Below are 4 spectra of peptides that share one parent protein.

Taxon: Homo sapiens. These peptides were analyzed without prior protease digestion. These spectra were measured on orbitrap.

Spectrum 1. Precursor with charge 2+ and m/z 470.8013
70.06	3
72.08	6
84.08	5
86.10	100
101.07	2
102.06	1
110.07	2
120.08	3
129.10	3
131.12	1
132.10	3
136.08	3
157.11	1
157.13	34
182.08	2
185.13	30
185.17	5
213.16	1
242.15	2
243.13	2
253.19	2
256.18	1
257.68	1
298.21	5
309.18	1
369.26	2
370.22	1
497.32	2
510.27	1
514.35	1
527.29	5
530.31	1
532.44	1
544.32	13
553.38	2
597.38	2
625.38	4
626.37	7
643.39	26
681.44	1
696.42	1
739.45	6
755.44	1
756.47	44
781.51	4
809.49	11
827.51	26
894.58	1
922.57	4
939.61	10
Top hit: LALVRQQL
Match probability: 0.99
Ion assignments: 86.10 immonium L/I | 756.47 y6 | 157.13 a2 | 185.13 b2 | 643.39 y5 | 827.51 y7 | 544.32 y4 | 809.49 b7 | 626.37 y5-NH3 | 739.45 y6-NH3 | 72.08 immonium V | 185.17 internal LV-CO | 527.29 y4-NH3 | 298.21 b3 | 781.51 a7 | 132.10 y1 | 553.38 b5 | 243.13 y2-NH3 | 242.15 y2-H2O | 369.26 internal LVR | 101.07 immonium Q | 497.32 internal LVRQ | 681.44 b6 | 256.18 internal VR | 213.16 internal LV

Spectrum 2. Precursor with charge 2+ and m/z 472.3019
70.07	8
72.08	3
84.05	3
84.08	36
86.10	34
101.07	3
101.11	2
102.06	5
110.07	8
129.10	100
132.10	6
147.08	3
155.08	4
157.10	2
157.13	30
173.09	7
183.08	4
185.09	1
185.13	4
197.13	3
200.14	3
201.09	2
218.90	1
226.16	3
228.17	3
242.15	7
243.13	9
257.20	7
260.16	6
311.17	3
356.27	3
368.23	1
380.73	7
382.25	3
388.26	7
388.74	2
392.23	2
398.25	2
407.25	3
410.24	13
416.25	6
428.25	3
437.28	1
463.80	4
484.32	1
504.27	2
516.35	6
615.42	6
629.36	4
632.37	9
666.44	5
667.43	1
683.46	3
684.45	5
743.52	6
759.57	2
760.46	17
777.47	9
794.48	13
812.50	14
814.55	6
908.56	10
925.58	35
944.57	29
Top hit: EAKVKKQL
Match probability: 0.99
Ion assignments: 84.08 immonium K-NH3 | 86.10 immonium L/I | 812.50 b7 | 794.48 b7-H2O | 410.24 b4-H2O | 243.13 y2-NH3 | 388.26 y3 | 173.09 a2 | 242.15 y2-H2O | 132.10 y1 | 260.16 y2 | 516.35 y4 | 814.55 y7 | 743.52 y6 | 615.42 y5 | 684.45 b6 | 666.44 b6-H2O | 102.06 a1 | 183.08 b2-H2O | 101.07 immonium Q | 428.25 b4 | 72.08 immonium V | 356.27 internal KVK | 311.17 b3-H2O | 84.05 immonium E-H2O | 201.09 b2 | 101.11 immonium K | 484.32 internal VKKQ

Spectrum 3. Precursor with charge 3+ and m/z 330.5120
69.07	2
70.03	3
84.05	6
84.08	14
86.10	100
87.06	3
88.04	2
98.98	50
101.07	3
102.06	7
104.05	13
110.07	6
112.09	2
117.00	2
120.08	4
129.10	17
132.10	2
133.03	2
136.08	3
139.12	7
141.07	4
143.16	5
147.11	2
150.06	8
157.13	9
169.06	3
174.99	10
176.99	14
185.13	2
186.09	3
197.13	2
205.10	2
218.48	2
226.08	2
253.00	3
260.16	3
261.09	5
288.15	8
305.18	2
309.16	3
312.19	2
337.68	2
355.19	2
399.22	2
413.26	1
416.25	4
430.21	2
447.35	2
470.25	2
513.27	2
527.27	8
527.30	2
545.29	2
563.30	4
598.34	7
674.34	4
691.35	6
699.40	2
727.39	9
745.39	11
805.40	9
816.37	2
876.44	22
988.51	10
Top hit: LANQRKEM
Match probability: 0.99
Ion assignments: 86.10 immonium L/I | 876.44 y7 | 84.08 immonium K-NH3 | 104.05 immonium M | 157.13 a2 | 805.40 y6 | 150.06 y1 | 102.06 immonium E | 84.05 immonium E-H2O | 691.35 y5 | 261.09 y2-H2O | 563.30 y4 | 87.06 immonium N | 101.07 immonium Q | 112.09 immonium R-NH3 | 185.13 b2 | 545.29 y4-H2O | 470.25 internal ANQR | 430.21 y7-NH3 2+ | 413.26 internal QRK

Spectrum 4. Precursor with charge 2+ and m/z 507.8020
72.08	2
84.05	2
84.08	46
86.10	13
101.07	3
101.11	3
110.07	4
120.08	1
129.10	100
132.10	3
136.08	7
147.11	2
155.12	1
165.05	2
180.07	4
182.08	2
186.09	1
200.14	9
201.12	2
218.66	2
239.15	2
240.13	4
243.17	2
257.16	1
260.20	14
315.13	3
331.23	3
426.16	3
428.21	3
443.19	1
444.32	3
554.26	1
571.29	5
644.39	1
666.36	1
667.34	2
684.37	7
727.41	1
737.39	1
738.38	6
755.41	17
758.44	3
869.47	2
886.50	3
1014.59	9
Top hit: KQNAELAKL
Match probability: 0.99
Ion assignments: 84.08 immonium K-NH3 | 755.41 b7 | 260.20 y2 | 86.10 immonium L/I | 1014.59 prec | 684.37 b6 | 738.38 b7-NH3 | 571.29 b5 | 240.13 b2-NH3 | 331.23 y3 | 444.32 y4 | 132.10 y1 | 428.21 internal NAEL | 886.50 y8 | 101.11 a1 | 758.44 y7 | 101.07 immonium Q | 315.13 internal NAE | 869.47 y8-NH3 | 243.17 y2-NH3 | 239.15 b2-H2O | 667.34 b6-NH3 | 84.05 immonium E-H2O | 727.41 a7 | 666.36 b6-H2O | 443.19 internal QNAE | 737.39 b7-H2O | 257.16 b2 | 554.26 b5-NH3

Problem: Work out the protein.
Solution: Ribosome-binding protein 1 (RRBP1, Q9P2E9).

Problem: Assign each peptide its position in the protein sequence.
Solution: LANQRKEM (42-49), EAKVKKQL (741-748), KQNAELAKL (819-827), LALVRQQL (1251-1258).

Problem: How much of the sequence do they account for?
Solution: The covered part amounts to 33 of 1410 residues (2%).